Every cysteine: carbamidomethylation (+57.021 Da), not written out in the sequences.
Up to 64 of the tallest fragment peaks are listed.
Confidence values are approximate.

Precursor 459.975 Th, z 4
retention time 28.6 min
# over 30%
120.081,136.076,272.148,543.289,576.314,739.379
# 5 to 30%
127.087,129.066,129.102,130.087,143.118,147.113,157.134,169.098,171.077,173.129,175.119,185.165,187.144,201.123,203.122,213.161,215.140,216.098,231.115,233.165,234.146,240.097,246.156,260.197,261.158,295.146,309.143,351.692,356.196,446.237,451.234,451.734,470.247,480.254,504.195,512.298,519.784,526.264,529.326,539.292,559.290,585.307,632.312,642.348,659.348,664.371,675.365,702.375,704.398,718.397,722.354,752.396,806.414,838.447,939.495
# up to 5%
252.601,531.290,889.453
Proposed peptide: GHGHDLAPYDVYHTVR [90%]
Formula: C82H117N25O24
Calculated mass: 1835.8703 Da
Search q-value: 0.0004
Residues whose order the peaks leave open: G1-D5, A7-Y9, D10-V11, H13-V15
Annotation: 136.08: imm(Y), 175.12: y1, 252.60: b5++, 309.14: b6++, 504.20: b5, 512.30: y4, 675.37: y5, 889.45: y7

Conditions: Conditions of this sample: organism: Turritopsis sp; material: early stolon; treatment: mechanical injury. The digest was prepared with trypsin. The spectra come from LTQ Orbitrap, and fragmentation was by HCD.